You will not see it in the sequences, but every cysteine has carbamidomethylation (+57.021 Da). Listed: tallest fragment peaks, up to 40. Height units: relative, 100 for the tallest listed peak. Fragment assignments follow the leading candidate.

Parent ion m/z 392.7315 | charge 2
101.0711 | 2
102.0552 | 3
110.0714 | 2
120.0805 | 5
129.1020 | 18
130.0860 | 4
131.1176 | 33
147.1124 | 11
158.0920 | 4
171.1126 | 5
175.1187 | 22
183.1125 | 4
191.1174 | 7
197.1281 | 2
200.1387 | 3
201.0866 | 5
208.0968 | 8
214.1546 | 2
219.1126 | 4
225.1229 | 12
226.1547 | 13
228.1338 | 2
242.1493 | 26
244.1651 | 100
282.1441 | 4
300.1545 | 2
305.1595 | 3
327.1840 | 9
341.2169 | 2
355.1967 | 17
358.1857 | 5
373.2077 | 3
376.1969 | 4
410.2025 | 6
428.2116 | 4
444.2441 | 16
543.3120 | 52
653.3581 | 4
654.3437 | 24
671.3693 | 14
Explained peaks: 101.0711 Imm-Q | 102.0552 Imm-E | 129.1020 y1-H2O | 130.0860 y1-NH3 | 147.1124 y1 | 171.1126 int. VA | 200.1387 int. QV-CO | 201.0866 int. AE | 214.1546 a2 | 225.1229 b2-NH3 | 226.1547 y2-H2O | 228.1338 int. QV | 242.1493 b2 | 244.1651 y2 | 282.1441 int. VAE-H2O | 300.1545 int. VAE | 327.1840 y6-H2O(2+) | 341.2169 b3 | 355.1967 y3-H2O | 373.2077 y3 | 428.2116 int. QVAE | 444.2441 y4 | 543.3120 y5 | 653.3581 y6-H2O | 654.3437 y6-NH3 | 671.3693 y6
Putative peptide: LQVAEPK
Estimated confidence: firm
Other contenders: n/a
Elemental formula: C35H61N9O11
Calculated mass: 783.4491 Da
Error: -0.8 ppm
Matched intensity: 77%
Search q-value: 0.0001
From protein: Isoform 7 of Obscurin (OBSCN, Q5VST9-7)
Measured neutral mass: 783.448 Da
Stretches of unproven order: none

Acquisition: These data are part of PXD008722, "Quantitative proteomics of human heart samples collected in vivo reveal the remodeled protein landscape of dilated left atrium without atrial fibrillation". The biological source of the sample is Homo sapiens. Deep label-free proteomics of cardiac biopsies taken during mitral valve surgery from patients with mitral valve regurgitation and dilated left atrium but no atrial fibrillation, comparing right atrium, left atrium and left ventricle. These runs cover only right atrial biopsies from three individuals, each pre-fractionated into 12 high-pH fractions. Recorded for this sample: material: right atrium biopsy; clinical group: mitral valve regurgitation; fraction: 3. Protein cleavage by trypsin. Precursors were fragmented using HCD; instrument: Q Exactive.